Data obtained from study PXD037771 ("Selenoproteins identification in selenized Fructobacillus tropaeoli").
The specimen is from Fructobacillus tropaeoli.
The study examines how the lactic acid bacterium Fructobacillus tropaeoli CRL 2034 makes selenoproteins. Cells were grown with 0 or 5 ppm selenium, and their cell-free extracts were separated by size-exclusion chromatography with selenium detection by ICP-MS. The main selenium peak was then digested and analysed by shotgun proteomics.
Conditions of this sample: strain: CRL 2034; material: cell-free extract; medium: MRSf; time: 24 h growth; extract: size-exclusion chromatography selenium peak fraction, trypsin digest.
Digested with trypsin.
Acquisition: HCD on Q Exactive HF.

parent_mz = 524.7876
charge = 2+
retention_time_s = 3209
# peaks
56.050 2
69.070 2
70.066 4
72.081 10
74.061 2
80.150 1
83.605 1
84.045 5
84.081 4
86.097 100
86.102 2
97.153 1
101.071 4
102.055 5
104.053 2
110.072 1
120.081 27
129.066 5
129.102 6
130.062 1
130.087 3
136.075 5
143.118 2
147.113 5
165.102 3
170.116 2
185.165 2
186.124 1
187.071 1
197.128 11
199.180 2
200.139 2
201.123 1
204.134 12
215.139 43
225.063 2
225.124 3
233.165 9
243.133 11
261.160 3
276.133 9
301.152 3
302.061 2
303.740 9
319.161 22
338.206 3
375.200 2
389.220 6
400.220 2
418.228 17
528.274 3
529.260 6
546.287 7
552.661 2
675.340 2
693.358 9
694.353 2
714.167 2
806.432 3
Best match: EIIFQVN(deam)GK
Assignment confidence: firm
Formula: C48H77N11O15
Share of listed intensity explained: 81%
Cleavages seen: 7 of 8
From protein: Leucine--tRNA ligase (leuS, A0ABN9YPF6)
Taxon: Fructobacillus tropaeoli
Stretches of unproven order: E1-I2
Fragment assignments:
72.081: imm V
84.045: imm E-H2O
84.081: imm K-NH3
86.097: imm L/I
101.071: imm Q
102.055: a_1
120.081: imm F
129.102: y_1-H2O
130.087: y_1-NH3
147.113: y_1
186.124: y_2-H2O
204.134: y_2
215.139: a_2
225.124: b_2-H2O
233.165: int. IF-CO
243.133: b_2
261.160: int. IF
276.133: int. FQ
301.152: y_3-H2O
319.161: y_3
338.206: b_3-H2O
375.200: int. FQV
389.220: int. IFQ
400.220: y_4-H2O
418.228: y_4
529.260: y_5-NH3
546.287: y_5
693.358: y_6
806.432: y_7